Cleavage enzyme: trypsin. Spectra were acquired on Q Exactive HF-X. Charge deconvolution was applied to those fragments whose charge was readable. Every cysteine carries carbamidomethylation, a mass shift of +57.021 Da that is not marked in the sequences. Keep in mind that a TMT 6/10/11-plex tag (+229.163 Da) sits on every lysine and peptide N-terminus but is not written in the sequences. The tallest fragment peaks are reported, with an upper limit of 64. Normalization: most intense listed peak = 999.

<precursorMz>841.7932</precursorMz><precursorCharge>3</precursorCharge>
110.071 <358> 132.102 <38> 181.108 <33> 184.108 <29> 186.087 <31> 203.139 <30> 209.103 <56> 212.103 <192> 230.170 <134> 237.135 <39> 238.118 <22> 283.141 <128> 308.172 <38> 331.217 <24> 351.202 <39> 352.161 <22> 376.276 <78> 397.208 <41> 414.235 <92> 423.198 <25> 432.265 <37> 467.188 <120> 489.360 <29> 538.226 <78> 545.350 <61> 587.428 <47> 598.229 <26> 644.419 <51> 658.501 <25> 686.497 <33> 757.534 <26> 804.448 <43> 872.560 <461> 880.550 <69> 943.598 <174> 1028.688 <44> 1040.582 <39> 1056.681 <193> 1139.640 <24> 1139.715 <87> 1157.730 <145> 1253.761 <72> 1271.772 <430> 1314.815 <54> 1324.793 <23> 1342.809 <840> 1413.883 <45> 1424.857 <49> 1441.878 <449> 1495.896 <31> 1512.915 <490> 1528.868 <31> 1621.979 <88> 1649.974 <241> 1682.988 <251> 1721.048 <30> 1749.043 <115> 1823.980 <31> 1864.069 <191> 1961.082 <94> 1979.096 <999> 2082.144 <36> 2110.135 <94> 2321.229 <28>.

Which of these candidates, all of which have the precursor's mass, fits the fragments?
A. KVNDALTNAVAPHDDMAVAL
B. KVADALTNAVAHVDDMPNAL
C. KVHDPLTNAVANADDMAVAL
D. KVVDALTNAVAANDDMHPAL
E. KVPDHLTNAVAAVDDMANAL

Answer: B
Series b and y, matched ions: 5 for A, 20 for B, 5 for C, 5 for D and 5 for E.

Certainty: 0.99
Peak annotations: 110.071 [imm H], 132.102 [y(1)], 181.108 [internal AH-28], 184.108 [internal PN-28], 186.087 [internal NA], 203.139 [y(2)], 209.103 [internal AH], 212.103 [internal PN], 230.170 [whole tag], 237.135 [internal HV], 283.141 [internal PNA], 308.172 [internal VAH], 352.161 [internal HVD], 397.208 [y(4)-17], 414.235 [y(4)], 423.198 [internal AHVD], 467.188 [internal HVDD], 587.428 [b(1)], 658.501 [a(2)], 686.497 [b(2)], 757.534 [b(3)], 872.560 [b(4)], 943.598 [b(5)], 1028.688 [a(6)], 1056.681 [b(6)], 1139.715 [b(7)-18], 1157.730 [b(7)], 1253.761 [b(8)-18], 1271.772 [b(8)], 1314.815 [a(9)], 1324.793 [b(9)-18], 1342.809 [b(9)], 1413.883 [a(10)], 1424.857 [b(10)-17], 1441.878 [b(10)], 1495.896 [b(11)-17], 1512.915 [b(11)], 1621.979 [a(12)], 1649.974 [b(12)], 1721.048 [a(13)], 1749.043 [b(13)], 1864.069 [b(14)], 1961.082 [b(15)-18], 1979.096 [b(15)], 2082.144 [a(16)], 2110.135 [b(16)], 2321.229 [b(18)]